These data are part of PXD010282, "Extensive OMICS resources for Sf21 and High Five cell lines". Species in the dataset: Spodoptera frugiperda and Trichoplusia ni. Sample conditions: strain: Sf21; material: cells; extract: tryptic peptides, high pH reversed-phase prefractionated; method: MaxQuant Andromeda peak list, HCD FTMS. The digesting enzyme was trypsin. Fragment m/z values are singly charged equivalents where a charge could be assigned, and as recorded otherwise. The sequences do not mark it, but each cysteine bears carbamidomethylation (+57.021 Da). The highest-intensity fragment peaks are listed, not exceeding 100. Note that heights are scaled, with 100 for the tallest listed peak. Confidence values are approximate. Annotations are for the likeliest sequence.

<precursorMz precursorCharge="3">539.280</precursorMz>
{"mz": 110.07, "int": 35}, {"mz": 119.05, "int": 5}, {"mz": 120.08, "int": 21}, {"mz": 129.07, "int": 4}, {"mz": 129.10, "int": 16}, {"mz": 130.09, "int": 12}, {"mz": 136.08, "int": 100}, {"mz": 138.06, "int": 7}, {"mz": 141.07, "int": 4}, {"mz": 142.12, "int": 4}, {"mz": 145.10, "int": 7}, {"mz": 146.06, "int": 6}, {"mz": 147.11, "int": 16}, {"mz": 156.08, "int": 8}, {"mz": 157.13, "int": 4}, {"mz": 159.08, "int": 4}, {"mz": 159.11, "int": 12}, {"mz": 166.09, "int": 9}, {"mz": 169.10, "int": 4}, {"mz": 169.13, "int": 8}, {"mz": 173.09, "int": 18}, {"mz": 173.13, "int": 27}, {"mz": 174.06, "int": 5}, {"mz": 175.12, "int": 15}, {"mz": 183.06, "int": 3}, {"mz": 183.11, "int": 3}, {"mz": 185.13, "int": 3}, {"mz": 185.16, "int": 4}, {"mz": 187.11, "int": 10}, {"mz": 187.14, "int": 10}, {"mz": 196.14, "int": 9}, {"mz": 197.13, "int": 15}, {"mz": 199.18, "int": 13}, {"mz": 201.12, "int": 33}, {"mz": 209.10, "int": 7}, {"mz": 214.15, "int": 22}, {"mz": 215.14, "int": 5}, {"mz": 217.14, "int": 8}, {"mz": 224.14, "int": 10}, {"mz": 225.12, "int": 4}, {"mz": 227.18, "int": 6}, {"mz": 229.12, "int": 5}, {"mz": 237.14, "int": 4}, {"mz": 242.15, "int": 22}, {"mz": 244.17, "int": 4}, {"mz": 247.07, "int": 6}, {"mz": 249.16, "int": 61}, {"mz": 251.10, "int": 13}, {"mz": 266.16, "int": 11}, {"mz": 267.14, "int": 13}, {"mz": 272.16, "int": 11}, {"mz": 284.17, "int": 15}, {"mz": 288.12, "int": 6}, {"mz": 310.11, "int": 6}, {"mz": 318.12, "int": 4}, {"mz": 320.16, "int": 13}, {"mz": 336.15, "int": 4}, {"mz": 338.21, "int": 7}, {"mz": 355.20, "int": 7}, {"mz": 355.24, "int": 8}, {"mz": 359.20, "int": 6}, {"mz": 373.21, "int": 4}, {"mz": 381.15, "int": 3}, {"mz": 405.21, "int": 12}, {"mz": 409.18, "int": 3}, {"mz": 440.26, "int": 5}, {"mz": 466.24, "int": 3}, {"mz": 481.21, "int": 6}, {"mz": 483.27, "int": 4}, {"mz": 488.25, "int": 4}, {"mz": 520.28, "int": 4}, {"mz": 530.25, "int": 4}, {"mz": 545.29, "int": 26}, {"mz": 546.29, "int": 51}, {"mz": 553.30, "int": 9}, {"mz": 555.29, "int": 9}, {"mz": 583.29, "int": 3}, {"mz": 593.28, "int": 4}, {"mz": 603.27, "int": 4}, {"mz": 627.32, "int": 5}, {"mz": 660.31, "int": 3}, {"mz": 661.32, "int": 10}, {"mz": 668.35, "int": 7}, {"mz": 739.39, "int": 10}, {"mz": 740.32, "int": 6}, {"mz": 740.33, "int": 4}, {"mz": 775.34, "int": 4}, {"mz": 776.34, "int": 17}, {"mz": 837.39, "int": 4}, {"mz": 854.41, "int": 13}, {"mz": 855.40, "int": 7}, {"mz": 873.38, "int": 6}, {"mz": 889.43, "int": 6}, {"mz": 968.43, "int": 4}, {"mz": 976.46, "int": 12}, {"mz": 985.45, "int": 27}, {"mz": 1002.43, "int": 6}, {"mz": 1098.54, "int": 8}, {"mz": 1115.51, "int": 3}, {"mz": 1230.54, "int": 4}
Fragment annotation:
147.11	y1
284.17	y2
483.27	y4
668.35	y6
739.39	y7
854.41	y8
985.45	y9
1098.54	y10
405.21	b3
129.10	y1-H2O
130.09	y1-NH3
266.16	y2-H2O
466.24	y4-NH3
837.39	y8-NH3
968.43	y9-NH3
249.16	a2
355.24	internal IQL
110.07	immonium H
136.08	immonium Y
Peptide: YIQLIMDANAQAHK (firm, 99%)
Chemical formula: C71H114N20O21S; Calculated mass: 1614.8188 Da; Matched intensity: 34%; Bonds covered: 9 of 13; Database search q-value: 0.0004; Precursor neutral mass: 1614.818 Da; Order not fixed by the main ion series: Y1-Q3, N9-A10, Q11-A12